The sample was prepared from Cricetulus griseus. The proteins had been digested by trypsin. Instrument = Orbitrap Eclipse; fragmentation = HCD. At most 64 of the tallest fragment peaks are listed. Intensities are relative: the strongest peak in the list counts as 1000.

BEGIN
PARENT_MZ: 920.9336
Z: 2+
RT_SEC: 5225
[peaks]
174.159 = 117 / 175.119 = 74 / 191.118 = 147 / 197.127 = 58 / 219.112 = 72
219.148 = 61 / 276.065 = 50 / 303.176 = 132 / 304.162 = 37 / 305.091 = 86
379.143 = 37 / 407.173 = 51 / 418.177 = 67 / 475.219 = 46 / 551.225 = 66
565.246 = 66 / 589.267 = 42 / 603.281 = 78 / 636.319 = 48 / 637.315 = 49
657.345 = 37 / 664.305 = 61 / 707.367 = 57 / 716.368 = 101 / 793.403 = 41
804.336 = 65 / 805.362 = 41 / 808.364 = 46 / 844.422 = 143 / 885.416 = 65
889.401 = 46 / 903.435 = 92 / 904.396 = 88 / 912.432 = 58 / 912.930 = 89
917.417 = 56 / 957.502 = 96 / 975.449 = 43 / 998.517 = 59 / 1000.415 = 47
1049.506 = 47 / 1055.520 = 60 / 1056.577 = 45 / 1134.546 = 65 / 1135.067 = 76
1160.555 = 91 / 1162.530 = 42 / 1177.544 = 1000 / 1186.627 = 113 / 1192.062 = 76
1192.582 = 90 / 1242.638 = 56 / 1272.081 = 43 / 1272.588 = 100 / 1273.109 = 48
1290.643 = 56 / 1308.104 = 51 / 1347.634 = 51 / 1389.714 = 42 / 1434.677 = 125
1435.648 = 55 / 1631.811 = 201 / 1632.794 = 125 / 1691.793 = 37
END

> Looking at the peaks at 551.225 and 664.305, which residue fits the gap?
Measured gap 113.080 versus residue mass 113.084: a match to leucine or isoleucine (L/I).

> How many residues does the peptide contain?
15 residues.

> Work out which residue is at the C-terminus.
Arginine, written R.

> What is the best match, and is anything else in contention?
1) VFC[Carbamidomethyl]SGIPYLNQEEER - 0.90

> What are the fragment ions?
y1 175.119
y2 304.162
y6 804.336
y7 917.417
y9 1177.544
y9²⁺ 589.267
y10 1290.643
y11 1347.634
y12 1434.677
b3 407.173
b5 551.225
b6 664.305
y10-NH3²⁺ 637.315
b10-NH3 1134.546
a2 219.148
p-NH3²⁺ 912.432
int C[Carbamidomethyl]SG 305.091
p-NH3²⁺ iso1 912.930

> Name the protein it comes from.
Poly(A)-specific ribonuclease PARN (Parn, A0A9J7GF52), residues 126 to 140; it is shared, with other genes numbering 1.

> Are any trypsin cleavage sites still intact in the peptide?
There are none.

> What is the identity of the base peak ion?
The ion y9 gives the peak at m/z 1177.544; it corresponds to the last 9 residues (PYLNQEEER), charge 1+.